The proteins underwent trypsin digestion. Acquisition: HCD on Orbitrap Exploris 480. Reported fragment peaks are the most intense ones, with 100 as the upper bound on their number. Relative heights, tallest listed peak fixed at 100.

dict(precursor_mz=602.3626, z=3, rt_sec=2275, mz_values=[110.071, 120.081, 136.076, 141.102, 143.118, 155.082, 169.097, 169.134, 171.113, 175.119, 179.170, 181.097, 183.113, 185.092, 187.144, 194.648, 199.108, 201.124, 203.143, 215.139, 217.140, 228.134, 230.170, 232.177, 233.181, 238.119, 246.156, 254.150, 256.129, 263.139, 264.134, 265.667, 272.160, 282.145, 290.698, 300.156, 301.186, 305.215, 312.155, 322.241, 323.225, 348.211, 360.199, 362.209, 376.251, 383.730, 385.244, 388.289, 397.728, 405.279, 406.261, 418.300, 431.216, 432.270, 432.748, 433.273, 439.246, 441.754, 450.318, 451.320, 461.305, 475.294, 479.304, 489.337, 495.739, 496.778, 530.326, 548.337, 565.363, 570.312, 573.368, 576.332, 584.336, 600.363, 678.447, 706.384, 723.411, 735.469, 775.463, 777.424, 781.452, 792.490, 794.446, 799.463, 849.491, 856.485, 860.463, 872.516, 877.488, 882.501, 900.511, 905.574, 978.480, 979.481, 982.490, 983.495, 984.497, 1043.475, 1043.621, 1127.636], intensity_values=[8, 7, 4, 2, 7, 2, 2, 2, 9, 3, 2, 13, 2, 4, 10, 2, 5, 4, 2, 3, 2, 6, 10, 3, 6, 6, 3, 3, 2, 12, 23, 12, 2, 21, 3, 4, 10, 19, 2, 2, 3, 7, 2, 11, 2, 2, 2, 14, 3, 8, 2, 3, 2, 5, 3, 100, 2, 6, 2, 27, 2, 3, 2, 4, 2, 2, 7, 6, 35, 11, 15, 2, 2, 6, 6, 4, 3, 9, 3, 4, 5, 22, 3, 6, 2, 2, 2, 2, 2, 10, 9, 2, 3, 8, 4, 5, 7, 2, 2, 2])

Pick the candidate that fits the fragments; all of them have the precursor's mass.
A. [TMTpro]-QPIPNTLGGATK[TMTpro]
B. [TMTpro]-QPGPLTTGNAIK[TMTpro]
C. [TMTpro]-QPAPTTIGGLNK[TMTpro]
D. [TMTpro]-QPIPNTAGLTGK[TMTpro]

It is C, [TMTpro]-QPAPTTIGGLNK[TMTpro]. Matches (b and y ions) = 3 for A, 3 for B, 11 for C and 3 for D.

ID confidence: very strong
Annotation: 451.320 y1; 565.363 y2; 678.447 y3; 735.469 y4; 792.490 y5; 905.574 y6; 433.273 b1; 530.326 b2; 799.463 b5; 900.511 b6; 1127.636 b9; 548.337 y2-NH3; 775.463 y5-NH3; 584.336 b3-NH3; 781.452 b5-H2O; 882.501 b6-H2O; 405.279 a1; 573.368 a3; 872.516 a6; 141.102 internal PA-CO; 143.118 internal IG-CO; 169.097 internal PA; 171.113 internal IG; 181.097 internal PT-H2O; 187.144 internal TI-CO; 199.108 internal PT; 215.139 internal TI; 228.134 internal LN; 254.150 internal TIG-H2O; 272.160 internal TIG; 282.145 internal PTT-H2O; 300.156 internal PTT; 305.215 intact tag